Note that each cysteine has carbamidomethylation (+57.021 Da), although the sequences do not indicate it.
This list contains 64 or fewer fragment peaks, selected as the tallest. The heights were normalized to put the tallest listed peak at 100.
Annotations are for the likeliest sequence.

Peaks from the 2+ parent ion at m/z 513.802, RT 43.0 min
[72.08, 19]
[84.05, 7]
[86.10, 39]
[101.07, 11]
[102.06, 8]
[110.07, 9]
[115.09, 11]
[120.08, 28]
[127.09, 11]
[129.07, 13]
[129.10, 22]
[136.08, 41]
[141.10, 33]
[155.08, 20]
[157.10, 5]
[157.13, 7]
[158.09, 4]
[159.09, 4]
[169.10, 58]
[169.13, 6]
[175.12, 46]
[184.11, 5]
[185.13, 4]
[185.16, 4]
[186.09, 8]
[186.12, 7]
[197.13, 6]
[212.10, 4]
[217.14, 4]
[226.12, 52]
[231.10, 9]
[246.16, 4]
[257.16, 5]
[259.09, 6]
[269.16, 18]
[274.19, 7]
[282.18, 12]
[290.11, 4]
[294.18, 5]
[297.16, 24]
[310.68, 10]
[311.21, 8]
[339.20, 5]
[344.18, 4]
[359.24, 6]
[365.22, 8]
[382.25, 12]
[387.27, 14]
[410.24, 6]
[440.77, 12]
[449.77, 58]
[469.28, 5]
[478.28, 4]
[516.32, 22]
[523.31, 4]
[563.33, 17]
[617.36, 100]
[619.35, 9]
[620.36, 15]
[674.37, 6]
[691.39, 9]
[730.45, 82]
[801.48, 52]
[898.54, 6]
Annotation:
y1: 175.12
y2: 274.19
y3: 387.27
y4: 516.32
y5: 617.36
y6: 730.45
y7: 801.48
y8: 898.54
y8^2: 449.77
y9^2: 478.28
b2: 129.07
b3: 226.12
b4: 297.16
b5: 410.24
y1-NH3: 158.09
y2-NH3: 257.16
y8-H2O^2: 440.77
y9-H2O^2: 469.28
a2: 101.07
a4: 269.16
a5: 382.25
int. GP-CO: 127.09
int. PA-CO: 141.10
int. GP: 155.08
int. AL-CO: 157.13
int. PA: 169.10
int. AL: 185.13
int. TE: 231.10
int. PAL: 282.18
int. GPAL: 339.20
int. LTE: 344.18
immonium V: 72.08
immonium E-H2O: 84.05
immonium L/I: 86.10
immonium E: 102.06
Leading candidate: AGPALTELVR
Estimated probability: 0.99
Could also be: -
Molecular formula: C45H79N13O14 | Calculated monoisotopic mass: 1025.5869 Da | Matched intensity: 74% | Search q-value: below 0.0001 | Species: Frankia alni | Measured neutral mass: 1025.589 Da | Residues the ladder does not order: none

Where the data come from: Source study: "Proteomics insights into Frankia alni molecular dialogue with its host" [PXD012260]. The sample is from Frankia alni ACN14a. Sample details: strain: ACN14a. The protein sample was treated with trypsin for digestion. The instrument used was Q Exactive.